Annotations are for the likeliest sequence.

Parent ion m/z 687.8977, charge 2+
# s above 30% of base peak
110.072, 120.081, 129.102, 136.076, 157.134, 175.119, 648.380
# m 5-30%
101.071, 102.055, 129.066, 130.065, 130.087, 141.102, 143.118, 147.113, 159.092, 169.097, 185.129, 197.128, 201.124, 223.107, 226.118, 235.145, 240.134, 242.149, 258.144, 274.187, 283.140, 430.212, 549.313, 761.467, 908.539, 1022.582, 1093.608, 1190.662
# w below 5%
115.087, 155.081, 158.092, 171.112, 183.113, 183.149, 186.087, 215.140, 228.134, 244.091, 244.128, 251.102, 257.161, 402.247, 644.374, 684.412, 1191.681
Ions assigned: 175.119 [y1] | 402.247 [y4] | 549.313 [y5] | 648.380 [y6] | 761.467 [y7] | 908.539 [y8] | 1022.582 [y9] | 1093.608 [y10] | 1190.662 [y11] | 185.129 [b2] | 158.092 [y1-NH3] | 157.134 [a2] | 228.134 [internal GLG] | 240.134 [internal APA] | 283.140 [internal PAN] | 430.212 [internal PANF] | 120.081 [immonium F]
Ranking: {"LAPANFLVFGLGR": "99%"}
Modified residues: none
Formula: C66H103N17O15
Calculated mass: 1373.7820 Da
Share of listed intensity explained: 42%
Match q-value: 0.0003
Precursor neutral mass: 1373.781 Da
Order not fixed by the main ion series: L1-A2, G10-G12

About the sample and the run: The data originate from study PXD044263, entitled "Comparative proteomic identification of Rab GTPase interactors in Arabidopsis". Derived from Arabidopsis thaliana. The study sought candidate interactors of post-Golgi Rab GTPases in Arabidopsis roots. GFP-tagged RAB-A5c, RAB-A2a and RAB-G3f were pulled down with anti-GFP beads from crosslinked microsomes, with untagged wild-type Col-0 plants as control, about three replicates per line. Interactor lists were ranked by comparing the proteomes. Recorded for this sample: strain: Col-0; material: roots; treatment: naphthyl acetic acid; dose: 5 µM; time: 3 days after treatment (17 days growth); medium: 0.3x Murashige and Skoog, 1% sucrose, liquid; extract: anti-GFP co-immunoprecipitation of crosslinked microsomes. The proteins were cleaved with trypsin. The mass spectrometer was Q Exactive.